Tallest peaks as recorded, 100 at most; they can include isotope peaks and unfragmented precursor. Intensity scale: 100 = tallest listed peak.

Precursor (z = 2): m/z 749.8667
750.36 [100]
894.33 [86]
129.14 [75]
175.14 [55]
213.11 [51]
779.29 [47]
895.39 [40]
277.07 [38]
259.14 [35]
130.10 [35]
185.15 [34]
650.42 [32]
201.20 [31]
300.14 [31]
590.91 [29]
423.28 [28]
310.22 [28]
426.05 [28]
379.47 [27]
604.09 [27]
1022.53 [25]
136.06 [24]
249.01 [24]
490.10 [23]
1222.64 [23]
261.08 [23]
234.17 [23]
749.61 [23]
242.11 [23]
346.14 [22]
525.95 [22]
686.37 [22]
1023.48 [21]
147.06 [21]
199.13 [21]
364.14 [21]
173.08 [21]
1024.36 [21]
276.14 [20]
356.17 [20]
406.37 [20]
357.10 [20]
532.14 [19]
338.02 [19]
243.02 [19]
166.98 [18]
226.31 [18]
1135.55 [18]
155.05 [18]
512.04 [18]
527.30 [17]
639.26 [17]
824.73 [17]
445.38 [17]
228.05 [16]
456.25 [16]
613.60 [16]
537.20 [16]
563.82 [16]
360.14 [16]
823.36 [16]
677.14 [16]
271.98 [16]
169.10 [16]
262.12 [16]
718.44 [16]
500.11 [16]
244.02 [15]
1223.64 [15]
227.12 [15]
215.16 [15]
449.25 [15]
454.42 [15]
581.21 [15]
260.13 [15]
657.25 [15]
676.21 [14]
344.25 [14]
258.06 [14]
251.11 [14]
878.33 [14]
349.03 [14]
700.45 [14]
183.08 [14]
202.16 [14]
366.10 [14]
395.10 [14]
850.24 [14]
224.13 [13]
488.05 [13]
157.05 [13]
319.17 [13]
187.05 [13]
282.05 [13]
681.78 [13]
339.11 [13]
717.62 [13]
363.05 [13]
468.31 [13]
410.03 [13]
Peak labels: y1 = 175.14, a2 = 249.01, b2-18 or y2-17 = 259.14, y2 = 276.14, b2 = 277.07, b3-18 = 346.14, b3 = 364.14, y3 = 423.28, a4 = 449.25, y4 = 537.20, y5 = 650.42, y6 = 779.29, y7 = 894.33, y7 M+1 = 895.39, y8 = 1022.53, y9 = 1135.55, y10 = 1222.64
Possible sequences: {"M[+15.9949]ESLKDEINFTR": "high, 99%"}
Modified residues: oxidation on M1
Error: +3.7 ppm
Intensity explained: 25%
Protein match: Keratin, type II cytoskeletal 4 (Krt4, P07744)
Organism: Mus musculus
Measured neutral mass: 1497.719 Da
Residues the ladder does not order: M1-E2

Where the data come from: Sample: Mus musculus. MS/MS acquired on Orbitrap Fusion Lumos. The fragment scans are low resolution (about ±0.5 m/z).